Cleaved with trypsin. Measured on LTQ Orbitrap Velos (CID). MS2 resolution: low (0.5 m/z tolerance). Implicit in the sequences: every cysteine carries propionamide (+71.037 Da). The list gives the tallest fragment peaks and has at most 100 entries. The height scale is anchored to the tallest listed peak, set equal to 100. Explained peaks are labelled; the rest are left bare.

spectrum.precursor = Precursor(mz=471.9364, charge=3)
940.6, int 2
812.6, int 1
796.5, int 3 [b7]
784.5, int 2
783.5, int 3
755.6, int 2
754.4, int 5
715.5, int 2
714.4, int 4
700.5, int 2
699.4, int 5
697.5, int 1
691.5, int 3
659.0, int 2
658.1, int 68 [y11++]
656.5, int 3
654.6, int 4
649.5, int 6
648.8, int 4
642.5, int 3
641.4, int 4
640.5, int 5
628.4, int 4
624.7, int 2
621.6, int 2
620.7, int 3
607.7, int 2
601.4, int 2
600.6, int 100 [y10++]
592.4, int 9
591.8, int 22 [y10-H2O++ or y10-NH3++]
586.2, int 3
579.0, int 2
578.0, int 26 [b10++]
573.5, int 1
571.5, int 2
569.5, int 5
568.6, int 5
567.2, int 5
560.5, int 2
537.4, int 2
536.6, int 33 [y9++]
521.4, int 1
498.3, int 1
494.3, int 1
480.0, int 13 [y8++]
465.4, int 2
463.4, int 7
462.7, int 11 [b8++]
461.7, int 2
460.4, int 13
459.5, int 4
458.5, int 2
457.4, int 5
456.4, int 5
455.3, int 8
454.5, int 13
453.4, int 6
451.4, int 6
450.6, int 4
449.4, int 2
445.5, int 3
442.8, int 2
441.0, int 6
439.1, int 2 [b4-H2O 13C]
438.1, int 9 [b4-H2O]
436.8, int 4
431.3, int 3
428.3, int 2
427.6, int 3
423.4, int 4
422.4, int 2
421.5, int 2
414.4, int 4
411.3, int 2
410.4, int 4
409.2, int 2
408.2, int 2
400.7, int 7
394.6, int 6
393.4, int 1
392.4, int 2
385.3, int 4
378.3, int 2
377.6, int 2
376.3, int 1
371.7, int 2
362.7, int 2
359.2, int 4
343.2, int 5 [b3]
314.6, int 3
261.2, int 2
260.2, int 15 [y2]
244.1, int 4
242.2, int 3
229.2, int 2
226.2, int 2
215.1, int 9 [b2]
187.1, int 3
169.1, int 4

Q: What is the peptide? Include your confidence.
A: VDQIIQVKDDLK (prob. 99%)

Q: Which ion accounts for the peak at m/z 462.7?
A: Ion b8++ is the peak at m/z 462.7: the first 8 residues (VDQIIQVK), charge 2+.

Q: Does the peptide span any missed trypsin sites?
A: Missed cleavages: 1; C-terminal to K8.

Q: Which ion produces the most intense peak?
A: That's y10++ at m/z 600.6, in other words the last 10 residues (QIIQVKDDLK), charge 2+.

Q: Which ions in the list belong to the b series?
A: b2, b3, b7, b8 and b10.